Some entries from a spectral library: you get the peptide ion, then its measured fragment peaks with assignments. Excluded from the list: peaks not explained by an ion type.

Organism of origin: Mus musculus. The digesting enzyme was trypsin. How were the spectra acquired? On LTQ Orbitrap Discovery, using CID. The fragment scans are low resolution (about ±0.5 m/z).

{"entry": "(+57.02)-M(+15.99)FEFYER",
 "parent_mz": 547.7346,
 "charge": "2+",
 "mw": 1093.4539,
 "peak_list": [[175.2, 6, "y1"], [304.4, 11, "y2"], [324.2, 29, "a2"], [352.2, 27, "b2"], [467.3, 32, "y3"], [481.3, 15, "b3"], [538.6, 30, "parent-H2O++"], [614.4, 56, "y4"], [615.4, 11, "y4 isotope"], [628.3, 8, "b4"], [743.4, 100, "y5"], [744.5, 21, "y5 isotope"], [890.6, 8, "y6"]]}
Confidence: 0.90